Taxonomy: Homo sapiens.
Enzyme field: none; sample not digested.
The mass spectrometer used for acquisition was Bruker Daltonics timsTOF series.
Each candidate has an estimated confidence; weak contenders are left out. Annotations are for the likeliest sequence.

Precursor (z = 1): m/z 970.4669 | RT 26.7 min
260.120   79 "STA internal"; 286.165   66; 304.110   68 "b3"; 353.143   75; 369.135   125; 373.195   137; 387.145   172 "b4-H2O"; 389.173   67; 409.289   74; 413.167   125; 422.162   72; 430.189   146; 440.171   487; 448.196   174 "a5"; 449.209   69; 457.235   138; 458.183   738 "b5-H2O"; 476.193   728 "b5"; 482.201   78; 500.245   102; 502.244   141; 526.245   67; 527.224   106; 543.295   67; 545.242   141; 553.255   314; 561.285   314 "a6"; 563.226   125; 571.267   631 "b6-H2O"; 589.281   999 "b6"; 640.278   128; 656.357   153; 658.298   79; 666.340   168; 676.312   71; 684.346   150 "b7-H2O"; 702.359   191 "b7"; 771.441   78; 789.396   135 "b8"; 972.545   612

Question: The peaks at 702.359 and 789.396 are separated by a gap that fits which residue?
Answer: The spacing comes out at 87.037. That corresponds to serine (S), residue mass 87.032.

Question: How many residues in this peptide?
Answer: 9 residues.

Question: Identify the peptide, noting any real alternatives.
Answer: SESTAIISY
Certainty: very high, 99%